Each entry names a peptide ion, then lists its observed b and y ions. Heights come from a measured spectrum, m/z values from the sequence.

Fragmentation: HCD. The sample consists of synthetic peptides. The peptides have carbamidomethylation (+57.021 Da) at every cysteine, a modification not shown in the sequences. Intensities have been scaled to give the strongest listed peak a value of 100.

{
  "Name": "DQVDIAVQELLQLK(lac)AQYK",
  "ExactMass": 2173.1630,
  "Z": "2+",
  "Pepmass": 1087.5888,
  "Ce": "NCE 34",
  "x": [147.113, 244.093, 310.176, 343.161, 438.235, 458.188, 509.272, 571.272, 642.309, 709.388, 741.378, 822.472, 950.531, 998.479, 1063.615, 1176.699, 1305.741, 1433.800, 1532.868, 1603.905],
  "y": [10, 100, 17, 22, 15, 47, 43, 12, 12, 38, 7, 24, 14, 5, 20, 13, 7, 12, 8, 11],
  "ion": ["y1", "b2", "y2", "b3", "y3", "b4", "y4", "b5", "b6", "y5", "b7", "y6", "y7", "b9", "y8", "y9", "y10", "y11", "y12", "y13"]
}

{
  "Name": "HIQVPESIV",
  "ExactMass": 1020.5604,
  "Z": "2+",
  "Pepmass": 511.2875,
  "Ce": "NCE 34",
  "x": [118.086, 231.170, 239.642, 251.150, 288.169, 379.209, 396.206, 478.277, 704.373, 791.405, 904.489],
  "y": [9, 5, 2, 22, 5, 23, 2, 100, 18, 26, 4],
  "ion": ["y1", "y2", "b4²⁺", "b2", "b5²⁺", "b3", "b7²⁺", "b4", "b6", "b7", "b8"]
}

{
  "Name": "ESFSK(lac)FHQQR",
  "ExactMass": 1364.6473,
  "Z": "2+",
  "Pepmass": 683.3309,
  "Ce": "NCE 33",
  "x": [175.119, 217.082, 303.178, 358.185, 364.150, 431.236, 451.182, 458.243, 468.217, 501.759, 568.295, 575.294, 618.810, 651.298, 715.363, 915.480, 935.426, 1002.512, 1063.484, 1149.580, 1191.543, 1236.612],
  "y": [22, 15, 24, 5, 5, 49, 1, 13, 3, 24, 87, 26, 18, 2, 100, 39, 4, 65, 3, 20, 2, 2],
  "ion": ["y1", "b2", "y2", "y5²⁺", "b3", "y3", "b4", "y6²⁺", "b7²⁺", "y7²⁺", "y4", "y8²⁺", "y9²⁺", "b5", "y5", "y6", "b7", "y7", "b8", "y8", "b9", "y9"]
}

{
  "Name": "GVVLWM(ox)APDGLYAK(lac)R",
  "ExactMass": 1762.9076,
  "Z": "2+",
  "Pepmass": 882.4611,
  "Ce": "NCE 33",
  "x": [157.097, 175.119, 256.166, 369.250, 375.235, 446.272, 496.264, 531.783, 555.329, 605.300, 609.336, 698.340, 702.364, 722.420, 773.401, 779.441, 894.468, 991.521, 1062.558, 1209.593, 1395.673, 1508.757],
  "y": [10, 12, 49, 9, 4, 7, 4, 2, 6, 1, 9, 3, 3, 2, 3, 43, 6, 100, 65, 32, 19, 4],
  "ion": ["b2", "y1", "b3", "b4", "y2", "y3", "y8²⁺", "y9²⁺", "b5", "y10²⁺", "y4", "y11²⁺", "b6", "y5", "b7", "y6", "y7", "y8", "y9", "y10", "y11", "y12"]
}

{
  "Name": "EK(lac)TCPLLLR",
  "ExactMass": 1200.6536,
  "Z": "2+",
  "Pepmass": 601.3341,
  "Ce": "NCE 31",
  "x": [175.119, 288.203, 306.216, 330.166, 401.287, 431.214, 514.371, 611.424, 914.465],
  "y": [35, 23, 5, 21, 22, 6, 4, 100, 1],
  "ion": ["y1", "y2", "y5²⁺", "b2", "y3", "b3", "y4", "y5", "b7"]
}

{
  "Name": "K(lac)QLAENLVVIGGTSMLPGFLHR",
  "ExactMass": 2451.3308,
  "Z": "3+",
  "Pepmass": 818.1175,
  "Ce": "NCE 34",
  "x": [175.119, 312.178, 329.182, 363.706, 378.698, 425.262, 435.240, 442.266, 484.774, 485.768, 513.303, 534.308, 629.352, 642.346, 726.405, 756.389, 839.489, 869.473, 968.541, 970.525, 970.529, 1057.561, 1067.609, 1158.609, 1215.630, 1272.652, 1385.736, 1484.804],
  "y": [41, 12, 27, 11, 4, 6, 13, 15, 17, 5, 12, 11, 13, 7, 100, 36, 24, 51, 18, 13, 13, 22, 12, 10, 28, 66, 31, 15],
  "ion": ["y1", "y2", "b2", "y6²⁺", "b6²⁺", "y3", "b7²⁺", "b3", "b8²⁺", "y8²⁺", "b4", "b9²⁺", "y5", "b5", "y6", "b6", "y7", "b7", "b8", "y18²⁺", "y8", "y9", "b9", "y10", "y11", "y12", "y13", "y14"]
}

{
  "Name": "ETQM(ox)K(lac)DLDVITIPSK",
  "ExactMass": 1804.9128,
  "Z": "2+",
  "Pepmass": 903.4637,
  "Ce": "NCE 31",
  "x": [147.113, 231.098, 234.145, 331.198, 359.156, 379.245, 444.282, 506.192, 545.329, 658.413, 706.308, 757.482, 788.419, 872.509, 934.419, 985.593, 1049.446, 1100.620, 1300.736],
  "y": [14, 1, 10, 100, 4, 1, 8, 3, 8, 6, 2, 2, 1, 3, 2, 1, 3, 4, 6],
  "ion": ["y1", "b2", "y2", "y3", "b3", "y7²⁺", "y4", "b4", "y5", "y6", "b5", "y7", "y13²⁺", "y8", "b7", "y9", "b8", "y10", "y11"]
}

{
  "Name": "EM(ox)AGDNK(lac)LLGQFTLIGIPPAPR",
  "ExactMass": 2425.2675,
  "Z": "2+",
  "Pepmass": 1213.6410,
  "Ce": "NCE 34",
  "x": [175.119, 272.172, 277.085, 343.209, 348.122, 440.262, 520.171, 537.314, 634.214, 650.398, 707.420, 820.504, 834.330, 933.588, 947.414, 1034.636, 1060.498, 1181.704, 1309.763, 1366.784, 1479.868, 1592.952, 1793.068, 1907.111],
  "y": [4, 7, 3, 2, 1, 5, 1, 100, 2, 2, 16, 7, 2, 5, 2, 7, 1, 10, 5, 35, 21, 10, 2, 1],
  "ion": ["y1", "y2", "b2", "y3", "b3", "y4", "b5", "y5", "b6", "y6", "y7", "y8", "b7", "y9", "b8", "y10", "b9", "y11", "y12", "y13", "y14", "y15", "y16", "y17"]
}

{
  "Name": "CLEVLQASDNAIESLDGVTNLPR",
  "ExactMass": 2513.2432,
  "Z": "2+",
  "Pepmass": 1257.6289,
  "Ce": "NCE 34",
  "x": [175.119, 272.172, 274.122, 403.165, 499.299, 502.233, 600.346, 615.317, 756.436, 871.463, 984.547, 1071.579, 1200.622, 1313.706, 1384.743, 1498.786, 1613.813, 1700.845, 1771.882],
  "y": [28, 29, 51, 100, 9, 33, 35, 13, 64, 20, 11, 39, 29, 25, 9, 22, 8, 28, 16],
  "ion": ["y1", "y2", "b2", "b3", "y4", "b4", "y5", "b5", "y7", "y8", "y9", "y10", "y11", "y12", "y13", "y14", "y15", "y16", "y17"]
}

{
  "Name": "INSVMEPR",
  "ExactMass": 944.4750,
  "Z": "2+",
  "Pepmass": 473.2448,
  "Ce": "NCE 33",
  "x": [175.119, 228.134, 266.631, 272.172, 315.166, 316.165, 401.214, 414.235, 532.255, 631.323, 718.355, 832.398],
  "y": [18, 24, 1, 77, 10, 1, 8, 1, 66, 26, 100, 66],
  "ion": ["y1", "b2", "y4²⁺", "y2", "b3", "y5²⁺", "y3", "b4", "y4", "y5", "y6", "y7"]
}

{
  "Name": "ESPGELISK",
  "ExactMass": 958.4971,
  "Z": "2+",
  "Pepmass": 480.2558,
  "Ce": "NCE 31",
  "x": [147.113, 217.082, 234.145, 323.692, 347.229, 372.219, 415.735, 460.313, 589.356, 646.377, 743.430, 830.462],
  "y": [25, 6, 17, 1, 7, 100, 3, 10, 4, 15, 23, 2],
  "ion": ["y1", "b2", "y2", "y6²⁺", "y3", "y7²⁺", "y8²⁺", "y4", "y5", "y6", "y7", "y8"]
}

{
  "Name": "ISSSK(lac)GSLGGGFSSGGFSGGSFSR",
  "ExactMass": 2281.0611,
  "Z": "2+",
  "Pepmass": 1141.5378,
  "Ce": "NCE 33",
  "x": [175.119, 201.123, 262.151, 288.155, 409.219, 553.273, 610.294, 697.326, 844.395, 901.416, 958.438, 1045.470, 1132.502, 1279.570, 1336.592, 1393.613, 1450.635, 1563.719, 1650.751, 1707.772],
  "y": [26, 8, 7, 11, 7, 8, 15, 22, 5, 8, 22, 26, 38, 14, 23, 33, 100, 26, 18, 42],
  "ion": ["y1", "b2", "y2", "b3", "y3", "y5", "y6", "y7", "y8", "y9", "y10", "y11", "y12", "y13", "y14", "y15", "y16", "y17", "y18", "y19"]
}

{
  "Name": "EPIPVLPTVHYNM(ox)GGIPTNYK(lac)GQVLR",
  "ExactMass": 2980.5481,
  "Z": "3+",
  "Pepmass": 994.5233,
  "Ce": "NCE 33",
  "x": [175.119, 227.103, 288.203, 340.187, 572.352, 624.341, 772.468, 935.531, 1049.574, 1247.674],
  "y": [35, 14, 18, 6, 16, 15, 11, 12, 9, 100],
  "ion": ["y1", "b2", "y2", "b3", "y5", "y10²⁺", "y6", "y7", "y8", "y10"]
}

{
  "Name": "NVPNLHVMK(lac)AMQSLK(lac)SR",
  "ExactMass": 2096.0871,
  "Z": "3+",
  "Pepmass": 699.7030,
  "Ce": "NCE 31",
  "x": [175.119, 214.119, 231.637, 262.151, 311.171, 338.182, 453.237, 538.298, 553.295, 575.351, 588.813, 596.821, 654.334, 662.383, 774.426, 780.405, 790.442, 818.421, 836.947, 893.969, 918.479, 921.482, 942.495, 992.519, 1105.582, 1176.619, 1192.635, 1307.660, 1323.676, 1422.744, 1672.887, 1786.930],
  "y": [34, 51, 1, 22, 2, 7, 1, 6, 12, 18, 13, 1, 4, 68, 4, 15, 56, 16, 9, 6, 1, 15, 100, 15, 1, 12, 5, 1, 17, 10, 2, 1],
  "ion": ["y1", "b2", "y3²⁺", "y2", "b3", "b6²⁺", "b8²⁺", "b5", "b9²⁺", "y4", "b10²⁺", "y9²⁺", "b11²⁺", "y5", "b7", "y12²⁺", "y6", "b14²⁺", "y13²⁺", "y14²⁺", "b15²⁺", "y7", "y15²⁺", "y8", "b9", "b10", "y9", "b11", "y10", "y11", "y13", "y14"]
}